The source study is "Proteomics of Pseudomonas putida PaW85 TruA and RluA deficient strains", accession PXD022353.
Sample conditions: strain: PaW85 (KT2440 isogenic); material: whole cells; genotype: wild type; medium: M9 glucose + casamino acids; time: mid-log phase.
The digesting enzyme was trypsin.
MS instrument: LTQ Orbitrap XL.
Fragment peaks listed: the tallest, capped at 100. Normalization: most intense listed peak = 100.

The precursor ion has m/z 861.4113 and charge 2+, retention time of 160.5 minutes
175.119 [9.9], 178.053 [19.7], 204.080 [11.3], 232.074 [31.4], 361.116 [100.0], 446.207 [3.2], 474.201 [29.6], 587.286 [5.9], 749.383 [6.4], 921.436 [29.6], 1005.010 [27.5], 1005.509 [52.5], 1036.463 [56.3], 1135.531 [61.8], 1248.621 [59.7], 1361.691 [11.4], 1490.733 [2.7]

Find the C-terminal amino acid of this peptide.
Residue: arginine (R).

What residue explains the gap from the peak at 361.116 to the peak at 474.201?
Peak-to-peak difference 113.085; matches leucine or isoleucine (L/I), residue mass 113.084.

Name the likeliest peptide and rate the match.
C[Carbamidomethyl]AEILVDGDQAFEVR (prob. 0.99)

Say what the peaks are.
175.119: y1 | 749.383: y6 | 921.436: y8 | 1036.463: y9 | 1135.531: y10 | 1248.621: y11 | 1361.691: y12 | 1490.733: y13 | 232.074: b2 | 361.116: b3 | 474.201: b4 | 587.286: b5 | 204.080: a2 | 446.207: a4

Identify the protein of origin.
Diaminopimelate decarboxylase (lysA-II, Q88CF4), residues 384 to 398.